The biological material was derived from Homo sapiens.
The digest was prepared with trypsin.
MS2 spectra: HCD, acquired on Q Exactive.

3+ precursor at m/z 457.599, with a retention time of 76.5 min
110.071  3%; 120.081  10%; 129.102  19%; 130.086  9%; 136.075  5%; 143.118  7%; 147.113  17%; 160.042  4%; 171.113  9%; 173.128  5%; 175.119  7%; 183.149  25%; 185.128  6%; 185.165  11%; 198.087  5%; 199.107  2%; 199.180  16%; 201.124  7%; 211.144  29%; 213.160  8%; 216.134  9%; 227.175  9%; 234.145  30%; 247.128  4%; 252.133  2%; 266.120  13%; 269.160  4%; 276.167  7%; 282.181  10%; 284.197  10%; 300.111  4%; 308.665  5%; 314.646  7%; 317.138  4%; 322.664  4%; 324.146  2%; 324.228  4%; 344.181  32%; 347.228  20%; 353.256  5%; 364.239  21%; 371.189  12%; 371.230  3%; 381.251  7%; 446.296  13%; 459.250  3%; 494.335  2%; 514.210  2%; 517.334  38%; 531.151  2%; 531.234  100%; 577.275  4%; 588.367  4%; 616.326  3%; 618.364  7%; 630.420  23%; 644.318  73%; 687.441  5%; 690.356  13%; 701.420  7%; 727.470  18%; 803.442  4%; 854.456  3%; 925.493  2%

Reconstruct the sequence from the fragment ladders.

Since the precursor at m/z 457.599 has charge 3+, its neutral mass is 1369.775 Da.

y ladder as read from the C-terminus, with water plus a proton (19.018) as the base:
y1 147.113: +128.095 = K
y2 234.145: +87.032 = S
y3 347.228: +113.083 = L/I
y4 446.296: +99.068 = V
y5 517.334: +71.038 = A
y6 630.420: +113.086 = L/I
y7 727.470: +97.050 = P
From the last y ion to the intact peptide (MH+): 643.31 = a gap, left open

Stepping through the b ions from the N-terminus, beginning from a proton (1.007):
b2 317.138: +316.131 = a mass that would fit C(+57.02) + R
b4 531.234: +214.096 = a mass that would fit D + V
b5 644.318: +113.084 = L/I
b7 854.456: +210.138 = a mass that would fit L/I + P
b8 925.493: +71.037 = A

Combined: [gap 316.131][gap 214.096]LPLAVLSK. These steps give only the mass of each gap. Each L may be isoleucine.

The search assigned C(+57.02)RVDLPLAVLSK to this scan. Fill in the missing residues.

316.131: C(+57.02)R, 316.132 by calculation
214.096: VD, 214.095 by calculation
The peptide's calculated mass is 1369.775 Da.

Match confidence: secure, 99%
Explained peaks: 129.102 -> y1-H2O | 130.086 -> y1-NH3 | 143.118 -> int AV-CO | 147.113 -> y1 | 171.113 -> int AV | 173.128 -> int LS-CO | 183.149 -> int LP-CO | 185.128 -> int LA | 185.165 -> int VL-CO | 201.124 -> int LS | 211.144 -> int LP | 213.160 -> int VL | 216.134 -> y2-H2O | 234.145 -> y2 | 266.120 -> b4^2 | 282.181 -> int PLA | 284.197 -> int LAV | 300.111 -> b2-NH3 | 317.138 -> b2 | 322.664 -> b5^2 | 324.228 -> int LPL | 347.228 -> y3 | 364.239 -> y7^2 | 371.189 -> b6^2 | 371.230 -> int AVLS | 381.251 -> int PLAV | 446.296 -> y4 | 494.335 -> int PLAVL | 514.210 -> b4-NH3 | 517.334 -> y5 | 531.234 -> b4 | 616.326 -> a5 | 630.420 -> y6 | 644.318 -> b5 | 727.470 -> y7 | 854.456 -> b7 | 925.493 -> b8